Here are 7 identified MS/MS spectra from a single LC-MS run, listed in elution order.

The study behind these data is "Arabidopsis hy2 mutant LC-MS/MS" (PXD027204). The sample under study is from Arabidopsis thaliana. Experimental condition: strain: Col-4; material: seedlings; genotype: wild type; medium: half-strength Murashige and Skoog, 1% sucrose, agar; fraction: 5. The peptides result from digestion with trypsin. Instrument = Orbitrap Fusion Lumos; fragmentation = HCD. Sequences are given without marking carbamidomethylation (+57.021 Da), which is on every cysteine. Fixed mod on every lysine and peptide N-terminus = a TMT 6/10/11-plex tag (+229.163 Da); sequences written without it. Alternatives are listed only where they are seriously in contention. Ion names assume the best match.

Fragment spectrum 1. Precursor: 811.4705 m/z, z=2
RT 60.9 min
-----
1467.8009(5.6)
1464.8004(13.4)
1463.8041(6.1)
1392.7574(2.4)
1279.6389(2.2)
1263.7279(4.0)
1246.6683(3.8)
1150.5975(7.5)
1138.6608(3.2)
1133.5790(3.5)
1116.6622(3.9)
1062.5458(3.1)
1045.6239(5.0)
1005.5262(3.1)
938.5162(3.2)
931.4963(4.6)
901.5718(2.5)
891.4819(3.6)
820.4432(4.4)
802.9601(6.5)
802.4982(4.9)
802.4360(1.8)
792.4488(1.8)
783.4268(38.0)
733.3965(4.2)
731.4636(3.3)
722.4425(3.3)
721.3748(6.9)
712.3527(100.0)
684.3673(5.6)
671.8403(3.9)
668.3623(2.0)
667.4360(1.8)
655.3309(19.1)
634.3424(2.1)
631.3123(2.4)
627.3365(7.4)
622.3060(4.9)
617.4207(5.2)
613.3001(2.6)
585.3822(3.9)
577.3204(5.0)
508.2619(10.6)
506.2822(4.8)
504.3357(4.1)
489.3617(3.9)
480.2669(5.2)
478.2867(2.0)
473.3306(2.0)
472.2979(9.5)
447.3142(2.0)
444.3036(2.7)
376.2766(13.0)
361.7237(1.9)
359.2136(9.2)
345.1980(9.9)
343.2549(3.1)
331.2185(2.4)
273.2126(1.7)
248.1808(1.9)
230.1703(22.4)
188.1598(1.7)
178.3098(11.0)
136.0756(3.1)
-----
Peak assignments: y1 +K at 376.2766, y2 +L at 489.3617, y4 +GA at 617.4207, y5 +N at 731.4636, y6 +A at 802.4982, y7 +V at 901.5718, y9 +GS at 1045.6239, y10 +A at 1116.6622, y11 +F at 1263.7279, b1 +E at 359.2136, b2 +F at 506.2822, b3 +A at 577.3204, b4 +G at 634.3424, b5 +S at 721.3748, b6 +V at 820.4432, b7 +A at 891.4819, b8 +N at 1005.5262, b9 +G at 1062.5458, b10 +A at 1133.5790, b11 +L at 1246.6683, b6-H2O at 802.4360, a1 at 331.2185, a2 at 478.2867, a6 at 792.4488, parent-NH3++ at 802.9601, cleaved tag at 230.1703
Putative peptide: EFAGSVANGALK
Confidence in the match: high
Not ruled out: none
Modifications: only the fixed ones
Cleavages seen: 11 of 11
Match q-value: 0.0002

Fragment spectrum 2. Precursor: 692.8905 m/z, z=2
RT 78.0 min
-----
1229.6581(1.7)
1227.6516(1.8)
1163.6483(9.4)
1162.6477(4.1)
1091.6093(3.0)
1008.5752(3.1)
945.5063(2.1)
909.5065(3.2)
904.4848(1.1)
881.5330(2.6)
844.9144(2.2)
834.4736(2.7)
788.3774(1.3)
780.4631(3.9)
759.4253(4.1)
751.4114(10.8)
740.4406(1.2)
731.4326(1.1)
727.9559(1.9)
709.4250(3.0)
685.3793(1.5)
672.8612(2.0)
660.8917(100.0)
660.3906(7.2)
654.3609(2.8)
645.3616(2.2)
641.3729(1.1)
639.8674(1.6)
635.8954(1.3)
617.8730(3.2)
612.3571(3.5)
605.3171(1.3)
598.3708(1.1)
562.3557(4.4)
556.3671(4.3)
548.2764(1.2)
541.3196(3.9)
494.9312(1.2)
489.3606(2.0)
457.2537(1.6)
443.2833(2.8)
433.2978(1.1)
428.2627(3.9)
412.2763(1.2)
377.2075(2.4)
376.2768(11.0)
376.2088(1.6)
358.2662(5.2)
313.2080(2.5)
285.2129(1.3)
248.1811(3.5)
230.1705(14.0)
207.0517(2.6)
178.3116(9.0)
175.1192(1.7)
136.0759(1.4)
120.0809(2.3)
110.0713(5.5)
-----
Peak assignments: y1 +K at 376.2768, y2 +W at 562.3557, y3 +F at 709.4250, y4 +A at 780.4631, y5 +E at 909.5065, y6 +V at 1008.5752, b1 +M(ox) at 377.2075, b3 +VE at 605.3171, y1-H2O at 358.2662, b2-CH4SO at 412.2763, b3-CH4SO at 541.3196, b4-CH4SO at 612.3571, b5-CH4SO at 759.4253, b6-CH4SO at 945.5063, parent-CH4SO++ at 660.8917, immonium F at 120.0809, cleaved tag at 230.1705
Putative peptide: M(ox)VEAFWK
Confidence in the match: fairly high
Not ruled out: none
Modifications: oxidation on M1
Cleavages seen: 6 of 6
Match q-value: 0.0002

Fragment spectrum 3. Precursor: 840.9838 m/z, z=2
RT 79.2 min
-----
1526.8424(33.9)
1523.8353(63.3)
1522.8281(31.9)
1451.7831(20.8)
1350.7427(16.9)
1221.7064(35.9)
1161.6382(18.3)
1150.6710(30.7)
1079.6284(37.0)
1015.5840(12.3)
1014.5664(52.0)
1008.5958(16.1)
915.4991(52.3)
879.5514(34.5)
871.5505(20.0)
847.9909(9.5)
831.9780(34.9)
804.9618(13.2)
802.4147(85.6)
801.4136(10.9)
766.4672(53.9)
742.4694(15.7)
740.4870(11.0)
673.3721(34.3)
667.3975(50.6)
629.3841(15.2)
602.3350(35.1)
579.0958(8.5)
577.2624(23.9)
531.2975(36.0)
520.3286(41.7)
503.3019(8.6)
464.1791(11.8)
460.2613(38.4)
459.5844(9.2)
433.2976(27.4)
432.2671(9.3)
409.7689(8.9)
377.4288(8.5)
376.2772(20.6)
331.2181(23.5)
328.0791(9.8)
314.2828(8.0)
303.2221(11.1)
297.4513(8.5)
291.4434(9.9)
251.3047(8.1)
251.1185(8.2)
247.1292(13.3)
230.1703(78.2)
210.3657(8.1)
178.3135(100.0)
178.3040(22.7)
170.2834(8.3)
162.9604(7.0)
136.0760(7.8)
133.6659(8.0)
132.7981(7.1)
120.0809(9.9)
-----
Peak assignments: y1 +K at 376.2772, y2 +G at 433.2976, y3 +S at 520.3286, y4 +F at 667.3975, y5 +V at 766.4672, y6 +I at 879.5514, y7 +E at 1008.5958, y8 +A at 1079.6284, y9 +A at 1150.6710, y10 +A at 1221.7064, y11 +E at 1350.7427, b1 +T at 331.2181, b2 +E at 460.2613, b3 +A at 531.2975, b4 +A at 602.3350, b5 +A at 673.3721, b6 +E at 802.4147, b7 +I at 915.4991, b8 +V at 1014.5664, b9 +F at 1161.6382, a1 at 303.2221, a2 at 432.2671, a3 at 503.3019, parent-H2O++ at 831.9780, immonium F at 120.0809, cleaved tag at 230.1703
Putative peptide: TEAAAEIVFSGK
Confidence in the match: high
Not ruled out: none
Modifications: only the fixed ones
Cleavages seen: 11 of 11
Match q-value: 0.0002

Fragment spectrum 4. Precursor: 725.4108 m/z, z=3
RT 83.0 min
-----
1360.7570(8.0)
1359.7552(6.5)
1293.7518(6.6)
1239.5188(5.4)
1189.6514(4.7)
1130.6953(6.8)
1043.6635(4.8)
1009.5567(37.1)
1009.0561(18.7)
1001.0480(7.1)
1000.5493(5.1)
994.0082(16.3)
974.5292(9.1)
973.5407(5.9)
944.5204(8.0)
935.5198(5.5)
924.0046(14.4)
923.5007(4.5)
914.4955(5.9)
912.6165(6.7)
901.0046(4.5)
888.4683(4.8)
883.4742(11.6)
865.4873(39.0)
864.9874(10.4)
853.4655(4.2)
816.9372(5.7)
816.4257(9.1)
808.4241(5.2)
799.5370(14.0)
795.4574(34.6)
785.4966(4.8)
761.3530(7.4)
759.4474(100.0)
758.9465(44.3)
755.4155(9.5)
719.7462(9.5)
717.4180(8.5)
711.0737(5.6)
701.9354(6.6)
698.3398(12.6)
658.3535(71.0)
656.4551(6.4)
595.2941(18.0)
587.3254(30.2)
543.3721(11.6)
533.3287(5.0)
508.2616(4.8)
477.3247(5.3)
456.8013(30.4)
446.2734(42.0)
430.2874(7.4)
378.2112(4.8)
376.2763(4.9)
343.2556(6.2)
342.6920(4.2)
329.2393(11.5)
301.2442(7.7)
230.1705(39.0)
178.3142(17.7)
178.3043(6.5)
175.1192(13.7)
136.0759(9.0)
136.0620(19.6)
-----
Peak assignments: y1 +R at 175.1192, y4 +ASI at 446.2734, y6 +PD at 658.3535, y14++ at 923.5007, b1 +V at 329.2393, b2 +T at 430.2874, b3 +I at 543.3721, b4 +L at 656.4551, b5 +E at 785.4966, b9++ at 758.9465, b11++ +PD at 864.9874, y14-H2O++ at 914.4955, a1 at 301.2442, parent-NH3+++ at 719.7462, cleaved tag at 230.1705
Putative peptide: VTILECVKDPDASIR
Confidence in the match: fairly high
Not ruled out: none
Modifications: only the fixed ones
Cleavages seen: 8 of 14
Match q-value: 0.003
Another precursor seems to contribute: LEDPAQYSMIGLKPR (3+), giving b3 at 587.3254, b5 at 755.4155, y5 at 799.5370, b6 at 883.4742, y6 at 912.6165, y7 at 1043.6635, y8 at 1130.6953, y9 at 1293.7518

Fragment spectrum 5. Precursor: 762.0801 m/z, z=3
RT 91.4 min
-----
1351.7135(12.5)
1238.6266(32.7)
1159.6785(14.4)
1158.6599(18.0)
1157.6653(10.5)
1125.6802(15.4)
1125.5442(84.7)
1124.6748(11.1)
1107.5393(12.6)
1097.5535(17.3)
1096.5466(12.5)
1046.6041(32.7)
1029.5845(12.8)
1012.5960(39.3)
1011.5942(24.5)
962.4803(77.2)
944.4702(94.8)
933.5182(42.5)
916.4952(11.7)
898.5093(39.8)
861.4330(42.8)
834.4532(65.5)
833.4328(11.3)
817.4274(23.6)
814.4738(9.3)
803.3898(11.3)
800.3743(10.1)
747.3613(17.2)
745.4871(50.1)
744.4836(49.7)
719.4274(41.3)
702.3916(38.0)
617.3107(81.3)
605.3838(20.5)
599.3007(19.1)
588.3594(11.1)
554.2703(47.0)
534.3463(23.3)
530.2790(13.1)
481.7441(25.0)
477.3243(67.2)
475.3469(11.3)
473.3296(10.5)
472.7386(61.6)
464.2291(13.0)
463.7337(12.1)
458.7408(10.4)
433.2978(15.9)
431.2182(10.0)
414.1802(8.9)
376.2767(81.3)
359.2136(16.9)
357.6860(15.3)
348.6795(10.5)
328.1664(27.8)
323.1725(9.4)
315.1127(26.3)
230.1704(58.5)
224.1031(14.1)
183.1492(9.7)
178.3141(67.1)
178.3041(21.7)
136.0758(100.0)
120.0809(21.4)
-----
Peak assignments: y1 +K at 376.2767, y2 +T at 477.3243, y3 +Q at 605.3838, y4 +N at 719.4274, y5 +D at 834.4532, y6 +V at 933.5182, y7 +L at 1046.6041, b1 +E at 359.2136, b3 +GN at 530.2790, b4 +S at 617.3107, b6 +PF at 861.4330, b7 +T at 962.4803, b8 +Y at 1125.5442, b9 +I at 1238.6266, b10 +L at 1351.7135, y3-NH3 at 588.3594, y5-NH3 at 817.4274, y6-NH3 at 916.4952, y7-NH3 at 1029.5845, b4-H2O at 599.3007, b7-H2O at 944.4702, b8-H2O at 1107.5393, a6 at 833.4328, a8 at 1097.5535, immonium F at 120.0809, immonium Y at 136.0758, cleaved tag at 230.1704
Putative peptide: EGNSPFTYILVDNQTK
Confidence in the match: high
Not ruled out: none
Modifications: only the fixed ones
Cleavages seen: 13 of 15
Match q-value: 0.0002
Another precursor seems to contribute: ELTEPVIIPGCVPITGK (3+), giving y2 at 433.2978, y3 at 534.3463, b4 at 702.3916, y5 at 744.4836, b6 at 898.5093, b7 at 1011.5942, b8 at 1124.6748, y9 at 1157.6653

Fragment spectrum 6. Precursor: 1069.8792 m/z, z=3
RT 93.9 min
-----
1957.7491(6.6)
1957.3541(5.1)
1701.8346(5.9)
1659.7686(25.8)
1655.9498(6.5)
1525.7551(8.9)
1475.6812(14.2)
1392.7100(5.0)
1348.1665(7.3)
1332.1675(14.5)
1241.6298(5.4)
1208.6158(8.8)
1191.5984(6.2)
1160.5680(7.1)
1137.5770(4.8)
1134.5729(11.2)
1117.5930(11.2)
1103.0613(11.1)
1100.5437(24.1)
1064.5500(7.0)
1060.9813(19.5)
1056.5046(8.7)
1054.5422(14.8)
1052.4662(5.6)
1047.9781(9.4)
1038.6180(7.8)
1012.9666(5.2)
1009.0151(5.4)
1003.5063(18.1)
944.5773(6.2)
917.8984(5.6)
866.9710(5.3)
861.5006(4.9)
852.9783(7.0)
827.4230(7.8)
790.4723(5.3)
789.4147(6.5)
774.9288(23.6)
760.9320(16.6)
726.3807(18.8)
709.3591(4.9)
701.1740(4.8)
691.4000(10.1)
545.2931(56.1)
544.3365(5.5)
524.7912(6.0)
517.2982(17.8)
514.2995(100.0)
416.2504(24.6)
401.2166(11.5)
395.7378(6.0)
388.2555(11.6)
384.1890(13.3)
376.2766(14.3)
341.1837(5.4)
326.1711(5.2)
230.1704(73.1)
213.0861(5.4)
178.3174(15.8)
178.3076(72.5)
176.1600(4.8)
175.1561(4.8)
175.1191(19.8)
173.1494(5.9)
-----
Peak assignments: y1 +R at 175.1191, y3 +PE at 401.2166, y4 +L at 514.2995, y6 +PD at 726.3807, y7 +T at 827.4230, y9 +CI at 1100.5437, y12 +PYD at 1475.6812, y14 +PS at 1659.7686, y15++ +K at 1009.0151, y17++ +TS at 1103.0613, y18++ +D at 1160.5680, y21++ +PFV at 1332.1675, b1 +W at 416.2504, b2 +E at 545.2931, b4 +PF at 789.4147, b6 +VD at 1003.5063, b8 +TS at 1191.5984, b9++ +K at 774.9288, b11++ +PS at 866.9710, b14++ +PYD at 1054.5422, b17++ +CIT at 1241.6298, y3-NH3 at 384.1890, y6-NH3 at 709.3591, a1 at 388.2555, a2 at 517.2982, internal PD at 213.0861, internal PDL at 326.1711, cleaved tag at 230.1704
Putative peptide: WEPFVDTSKPSPYDCITPDLPER
Confidence in the match: high
Not ruled out: none
Modifications: only the fixed ones
Cleavages seen: 14 of 22
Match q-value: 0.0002

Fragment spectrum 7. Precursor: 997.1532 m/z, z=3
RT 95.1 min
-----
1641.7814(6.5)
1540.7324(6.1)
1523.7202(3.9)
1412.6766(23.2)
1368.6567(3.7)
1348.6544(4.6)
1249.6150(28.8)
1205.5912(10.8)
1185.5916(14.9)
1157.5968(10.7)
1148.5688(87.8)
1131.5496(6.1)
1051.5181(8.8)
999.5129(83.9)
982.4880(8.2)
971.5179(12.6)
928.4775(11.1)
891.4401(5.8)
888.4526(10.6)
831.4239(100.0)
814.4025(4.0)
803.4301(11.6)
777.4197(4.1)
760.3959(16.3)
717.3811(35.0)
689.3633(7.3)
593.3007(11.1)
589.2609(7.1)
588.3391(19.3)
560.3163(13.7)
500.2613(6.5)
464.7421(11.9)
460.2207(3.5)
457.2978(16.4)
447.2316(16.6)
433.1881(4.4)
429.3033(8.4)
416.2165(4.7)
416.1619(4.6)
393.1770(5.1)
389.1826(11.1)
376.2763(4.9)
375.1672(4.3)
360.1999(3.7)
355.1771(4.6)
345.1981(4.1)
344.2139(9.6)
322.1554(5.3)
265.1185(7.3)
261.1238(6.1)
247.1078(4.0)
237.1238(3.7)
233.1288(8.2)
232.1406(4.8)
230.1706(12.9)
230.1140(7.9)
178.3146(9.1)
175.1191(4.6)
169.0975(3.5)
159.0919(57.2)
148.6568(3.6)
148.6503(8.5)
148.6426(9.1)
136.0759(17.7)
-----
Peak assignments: y1 +R at 175.1191, y2 +G at 232.1406, y3 +Q at 360.1999, y4 +S at 447.2316, y5 +I at 560.3163, y6 +E at 689.3633, y7 +A at 760.3959, y8 +Q at 888.4526, y9 +Y at 1051.5181, y10 +P at 1148.5688, y11 +T at 1249.6150, y12 +Y at 1412.6766, y13 +Q at 1540.7324, y14 +T at 1641.7814, b1 +N at 344.2139, b2 +I at 457.2978, b3 +M at 588.3391, b4 +E at 717.3811, b5 +N at 831.4239, b6 +P at 928.4775, b7 +A at 999.5129, b8 +W at 1185.5916, b9 +Y at 1348.6544, y10-NH3 at 1131.5496, y13-NH3 at 1523.7202, b5-NH3 at 814.4025, b7-NH3 at 982.4880, a2 at 429.3033, a5 at 803.4301, a7 at 971.5179, a8 at 1157.5968, internal PA at 169.0975, internal TQ at 230.1140, internal PY-CO at 233.1288, internal YT-CO at 237.1238, internal YT-H2O at 247.1078, internal PY at 261.1238, internal YT at 265.1185, internal PAW at 355.1771, internal YTQ-H2O at 375.1672, internal PYQ at 389.1826, internal YTQ at 393.1770, internal PYQA at 460.2207, internal PYQAE at 589.2609, immonium Y at 136.0759, immonium W at 159.0919, cleaved tag at 230.1706
Putative peptide: NIMENPAWYTQYTPYQAEISQGR
Confidence in the match: high
Not ruled out: none
Modifications: only the fixed ones
Cleavages seen: 22 of 22
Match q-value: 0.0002